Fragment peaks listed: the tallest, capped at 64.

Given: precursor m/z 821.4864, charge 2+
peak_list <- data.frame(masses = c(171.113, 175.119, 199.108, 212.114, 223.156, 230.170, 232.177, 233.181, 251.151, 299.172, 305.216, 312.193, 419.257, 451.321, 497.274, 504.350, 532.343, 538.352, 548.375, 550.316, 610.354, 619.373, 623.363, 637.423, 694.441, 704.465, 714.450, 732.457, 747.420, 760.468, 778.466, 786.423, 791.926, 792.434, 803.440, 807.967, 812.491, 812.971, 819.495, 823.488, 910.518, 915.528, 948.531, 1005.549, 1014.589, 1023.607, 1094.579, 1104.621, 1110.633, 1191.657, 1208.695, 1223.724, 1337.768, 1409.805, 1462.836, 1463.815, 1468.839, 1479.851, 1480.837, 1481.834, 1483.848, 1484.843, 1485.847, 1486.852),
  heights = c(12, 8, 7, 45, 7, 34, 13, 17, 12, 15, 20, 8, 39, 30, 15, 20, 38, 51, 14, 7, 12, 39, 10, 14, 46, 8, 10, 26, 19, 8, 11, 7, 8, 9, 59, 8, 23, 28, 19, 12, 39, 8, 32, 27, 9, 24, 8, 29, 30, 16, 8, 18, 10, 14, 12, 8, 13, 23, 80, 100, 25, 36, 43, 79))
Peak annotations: 305.216 (tag ion), 419.257 (b1), 451.321 (y1), 504.350 (a2), 532.343 (b2), 538.352 (y2), 619.373 (b3), 637.423 (y3), 694.441 (y4), 704.465 (a4), 714.450 (b4-H2O), 732.457 (b4), 812.491 (p-H2O++), 812.971 (p-NH3++), 819.495 (b5), 823.488 (y5), 910.518 (y6), 948.531 (b6), 1005.549 (b7), 1023.607 (y7), 1104.621 (b8), 1110.633 (y8), 1191.657 (b9), 1223.724 (y9)
Match: (tmtpro)-NLSLSEGVSK(tmtpro)
Conf.: near certain, 99%
Modifications: a TMTpro tag on the N-terminus and a TMTpro tag on K10
Theoretical neutral mass: 1640.9594 Da
Matched intensity: 43%
Bonds covered: 9 of 9
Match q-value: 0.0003
Measured neutral mass: 1640.958 Da

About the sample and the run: Taxon: Mus musculus. Streptavidin bead enrichment of biotinylated proteins, on-bead trypsin digestion, TMTpro labelling, pooling, high-pH reversed-phase fractionation (6 or 12 fractions); nanoLC on Accucore C18 with FAIMS on Orbitrap Exploris 480 or Ascend, HCD MS2. Recorded for this sample: extract: streptavidin-enriched biotinylated proteins; fraction: fraction 7. Protein digestion was performed with trypsin. The experiment used HCD for fragmentation.